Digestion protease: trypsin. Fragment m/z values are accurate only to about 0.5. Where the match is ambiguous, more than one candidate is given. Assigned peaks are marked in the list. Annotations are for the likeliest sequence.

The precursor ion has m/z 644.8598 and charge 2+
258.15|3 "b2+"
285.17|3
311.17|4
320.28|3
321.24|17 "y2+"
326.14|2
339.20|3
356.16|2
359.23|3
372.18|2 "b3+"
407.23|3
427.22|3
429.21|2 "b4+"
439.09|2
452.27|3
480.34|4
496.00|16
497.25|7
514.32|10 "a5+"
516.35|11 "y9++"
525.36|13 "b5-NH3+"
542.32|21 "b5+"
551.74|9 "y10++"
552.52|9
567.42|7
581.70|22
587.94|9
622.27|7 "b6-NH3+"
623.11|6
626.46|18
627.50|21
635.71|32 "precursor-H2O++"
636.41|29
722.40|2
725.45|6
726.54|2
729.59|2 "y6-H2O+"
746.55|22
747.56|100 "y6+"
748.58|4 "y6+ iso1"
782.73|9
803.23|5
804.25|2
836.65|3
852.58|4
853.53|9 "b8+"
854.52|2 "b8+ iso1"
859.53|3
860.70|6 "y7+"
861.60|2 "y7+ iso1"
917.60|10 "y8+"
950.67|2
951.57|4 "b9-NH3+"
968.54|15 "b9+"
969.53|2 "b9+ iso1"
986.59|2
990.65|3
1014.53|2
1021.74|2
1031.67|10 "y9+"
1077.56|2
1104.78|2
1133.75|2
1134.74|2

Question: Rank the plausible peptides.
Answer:
1. WANGLPLTDK[Label:13C(6)15N(2)]R[Label:13C(6)15N(4)]	0.99

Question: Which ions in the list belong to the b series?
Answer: b2, b3, b4, b5, b8 and b9.

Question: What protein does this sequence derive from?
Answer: Esterase-like protein (NWMN_2251, A0A0H3KA53), residues 215 to 225.

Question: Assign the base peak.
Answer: Peak at m/z 747.56, assigned y6+: the last 6 residues (PLTDKR), charge 1+.